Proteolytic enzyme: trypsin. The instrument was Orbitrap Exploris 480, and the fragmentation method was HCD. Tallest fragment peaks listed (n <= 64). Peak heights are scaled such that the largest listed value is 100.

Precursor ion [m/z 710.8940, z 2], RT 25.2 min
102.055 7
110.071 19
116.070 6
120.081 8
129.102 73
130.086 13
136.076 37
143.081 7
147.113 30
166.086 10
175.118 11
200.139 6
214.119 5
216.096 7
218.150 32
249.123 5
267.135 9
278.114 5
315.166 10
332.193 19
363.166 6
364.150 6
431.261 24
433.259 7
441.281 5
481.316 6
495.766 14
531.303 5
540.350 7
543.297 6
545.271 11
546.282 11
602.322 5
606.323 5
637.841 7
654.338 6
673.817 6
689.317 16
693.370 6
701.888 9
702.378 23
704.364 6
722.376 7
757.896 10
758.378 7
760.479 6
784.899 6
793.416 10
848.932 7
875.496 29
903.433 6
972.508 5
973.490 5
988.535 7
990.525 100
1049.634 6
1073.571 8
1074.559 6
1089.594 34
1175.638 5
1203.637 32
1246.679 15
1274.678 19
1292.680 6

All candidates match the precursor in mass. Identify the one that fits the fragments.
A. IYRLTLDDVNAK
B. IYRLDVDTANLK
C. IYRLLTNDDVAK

Candidate A: IYRLTLDDVNAK. In terms of matched b and y ions, the counts are 15 for A, 5 for B and 9 for C.

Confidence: almost certain, 99%
Fragment matches: 990.525 = b8+, 129.102 = y1-H2O+, 136.076 = imm. Y, 1089.594 = b9+, 1203.637 = b10+, 218.150 = y2+, 147.113 = y1+, 875.496 = b7+, 431.261 = y4+, 702.378 = p-NH3++, 332.193 = y3+, 1274.678 = b11+, 1246.679 = a11+, 495.766 = b8++, 130.086 = y1-NH3+, 315.166 = y3-NH3+, 701.888 = p-H2O++, 988.535 = y9+, 637.841 = b11++, 433.259 = b3+, 200.139 = y2-H2O+, 760.479 = b6+, 1175.638 = a10+, 972.508 = b8-H2O+, 214.119 = int. VN, 602.322 = b10++, 973.490 = b8-NH3+